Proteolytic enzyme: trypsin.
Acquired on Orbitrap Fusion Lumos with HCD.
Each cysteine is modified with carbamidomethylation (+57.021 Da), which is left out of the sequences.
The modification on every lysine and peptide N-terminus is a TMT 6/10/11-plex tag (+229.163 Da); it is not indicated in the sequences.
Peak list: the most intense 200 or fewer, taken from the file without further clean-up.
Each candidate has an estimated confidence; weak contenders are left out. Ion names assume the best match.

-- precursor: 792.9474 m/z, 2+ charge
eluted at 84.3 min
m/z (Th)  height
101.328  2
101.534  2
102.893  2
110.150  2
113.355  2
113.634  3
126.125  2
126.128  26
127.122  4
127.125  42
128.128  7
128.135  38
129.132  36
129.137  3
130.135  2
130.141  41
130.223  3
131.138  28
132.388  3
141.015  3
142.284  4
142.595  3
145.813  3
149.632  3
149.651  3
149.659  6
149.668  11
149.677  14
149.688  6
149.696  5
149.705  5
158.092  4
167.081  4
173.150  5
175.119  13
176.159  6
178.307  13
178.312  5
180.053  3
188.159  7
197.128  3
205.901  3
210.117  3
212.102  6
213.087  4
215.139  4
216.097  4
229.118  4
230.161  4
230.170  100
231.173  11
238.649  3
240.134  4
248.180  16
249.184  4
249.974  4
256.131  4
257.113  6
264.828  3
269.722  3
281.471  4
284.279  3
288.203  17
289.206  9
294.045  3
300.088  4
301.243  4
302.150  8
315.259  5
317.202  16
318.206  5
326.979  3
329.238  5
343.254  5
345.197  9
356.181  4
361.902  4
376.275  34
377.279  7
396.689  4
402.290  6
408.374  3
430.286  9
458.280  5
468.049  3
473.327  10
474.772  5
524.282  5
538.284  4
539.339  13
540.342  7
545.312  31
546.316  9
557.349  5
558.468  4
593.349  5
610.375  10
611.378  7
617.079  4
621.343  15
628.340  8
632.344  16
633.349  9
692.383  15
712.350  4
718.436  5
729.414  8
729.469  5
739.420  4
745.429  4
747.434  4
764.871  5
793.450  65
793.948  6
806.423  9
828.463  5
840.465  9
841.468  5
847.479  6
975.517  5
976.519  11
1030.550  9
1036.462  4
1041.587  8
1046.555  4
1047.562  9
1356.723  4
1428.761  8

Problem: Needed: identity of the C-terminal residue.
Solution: Lysine (K).

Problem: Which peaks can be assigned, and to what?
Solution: y1 +K (376.28), y2 +Y (539.34), y3 +A (610.38), y4 +E (739.42), y5 +T (840.47), b1 +S (317.20), b2 +L (430.29), b3 +D (545.31), b4 +S (632.34), b5 +L (745.43), b7 +TE (975.52), b8 +A (1046.56), y3-NH3 (593.35), b6-H2O (828.46), a2 (402.29), cleaved tag (230.17), reporter ion (126.13), reporter ion (126.13), reporter ion (127.12), reporter ion (127.13), reporter ion (128.13), reporter ion (128.14), reporter ion (129.13), reporter ion (129.14), reporter ion (130.14), reporter ion (130.14), reporter ion (131.14), cleaved tag 13C (231.17), b1 13C (318.21), y1 13C (377.28), y2 13C (540.34), b3 13C (546.32), y3 13C (611.38), b4 13C (633.35), y5 13C (841.47)

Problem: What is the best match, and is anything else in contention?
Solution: SLDSLTEAYK [almost certain]